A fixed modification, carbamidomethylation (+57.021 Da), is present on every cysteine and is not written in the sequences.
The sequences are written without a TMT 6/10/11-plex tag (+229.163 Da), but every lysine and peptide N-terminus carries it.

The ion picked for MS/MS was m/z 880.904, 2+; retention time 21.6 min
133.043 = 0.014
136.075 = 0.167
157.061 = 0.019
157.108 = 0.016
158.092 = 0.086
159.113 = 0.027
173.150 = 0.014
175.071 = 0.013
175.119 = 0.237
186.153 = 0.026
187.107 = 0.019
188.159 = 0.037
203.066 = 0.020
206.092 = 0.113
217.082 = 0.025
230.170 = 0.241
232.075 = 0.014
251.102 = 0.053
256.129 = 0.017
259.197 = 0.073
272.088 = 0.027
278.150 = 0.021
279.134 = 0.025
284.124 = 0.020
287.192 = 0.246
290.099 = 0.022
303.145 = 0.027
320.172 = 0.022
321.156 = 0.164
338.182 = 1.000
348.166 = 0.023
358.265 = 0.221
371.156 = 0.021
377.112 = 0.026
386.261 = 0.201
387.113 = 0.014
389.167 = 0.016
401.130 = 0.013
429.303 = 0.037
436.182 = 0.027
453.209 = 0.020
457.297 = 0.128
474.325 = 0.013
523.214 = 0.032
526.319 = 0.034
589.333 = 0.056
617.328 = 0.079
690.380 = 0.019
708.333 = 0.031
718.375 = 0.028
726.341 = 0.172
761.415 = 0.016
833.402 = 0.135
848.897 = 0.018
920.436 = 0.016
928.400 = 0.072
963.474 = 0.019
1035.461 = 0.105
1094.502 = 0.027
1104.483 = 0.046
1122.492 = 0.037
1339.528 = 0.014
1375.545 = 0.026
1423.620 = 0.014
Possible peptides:
* GVACTDSDSVSDYR (confidence 0.99)
PTMs: only the fixed ones | Monoisotopic mass: 1759.7886 Da | Matched intensity: 88% | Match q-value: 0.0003 | Observed mass: 1759.793 Da
Fragment ions:
133.043 = 0.014 [Imm-C(cam)]
136.075 = 0.167 [Imm-Y]
157.061 = 0.019 [unknown]
157.108 = 0.016 [y1-H2O]
158.092 = 0.086 [y1-NH3]
159.113 = 0.027 [internal SV-CO]
173.150 = 0.014 [unknown]
175.071 = 0.013 [internal DS-CO]
175.119 = 0.237 [y1]
186.153 = 0.026 [unknown]
187.107 = 0.019 [internal SV]
188.159 = 0.037 [unknown]
203.066 = 0.020 [internal DS]
206.092 = 0.113 [unknown]
217.082 = 0.025 [internal TD]
230.170 = 0.241 [intact tag]
232.075 = 0.014 [internal AC]
251.102 = 0.053 [unknown]
256.129 = 0.017 [unknown]
259.197 = 0.073 [a1]
272.088 = 0.027 [internal SDS-H2O]
278.150 = 0.021 [unknown]
279.134 = 0.025 [unknown]
284.124 = 0.020 [unknown]
287.192 = 0.246 [b1]
290.099 = 0.022 [internal SDS]
303.145 = 0.027 [unknown]
320.172 = 0.022 [y2-H2O]
321.156 = 0.164 [y2-NH3]
338.182 = 1.000 [y2]
348.166 = 0.023 [unknown]
358.265 = 0.221 [a2]
371.156 = 0.021 [unknown]
377.112 = 0.026 [internal CTD]
386.261 = 0.201 [b2]
387.113 = 0.014 [unknown]
389.167 = 0.016 [internal SDSV]
401.130 = 0.013 [unknown]
429.303 = 0.037 [a3]
436.182 = 0.027 [y3-NH3]
453.209 = 0.020 [y3]
457.297 = 0.128 [b3]
474.325 = 0.013 [unknown]
523.214 = 0.032 [y4-NH3]
526.319 = 0.034 [unknown]
589.333 = 0.056 [a4]
617.328 = 0.079 [b4]
690.380 = 0.019 [a5]
708.333 = 0.031 [y6-H2O]
718.375 = 0.028 [b5]
726.341 = 0.172 [y6]
761.415 = 0.016 [unknown]
833.402 = 0.135 [b6]
848.897 = 0.018 [unknown]
920.436 = 0.016 [b7]
928.400 = 0.072 [y8]
963.474 = 0.019 [unknown]
1035.461 = 0.105 [b8]
1094.502 = 0.027 [a9]
1104.483 = 0.046 [b9-H2O]
1122.492 = 0.037 [b9]
1339.528 = 0.014 [unknown]
1375.545 = 0.026 [y12]
1423.620 = 0.014 [b12]

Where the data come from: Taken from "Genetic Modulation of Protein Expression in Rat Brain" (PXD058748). Origin (species): Rattus norvegicus. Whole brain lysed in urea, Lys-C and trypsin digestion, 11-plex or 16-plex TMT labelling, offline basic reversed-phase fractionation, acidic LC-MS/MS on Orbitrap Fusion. Sample conditions: material: whole brain. Digestion protease: trypsin. Fragmentation by HCD; spectra measured on Orbitrap Fusion.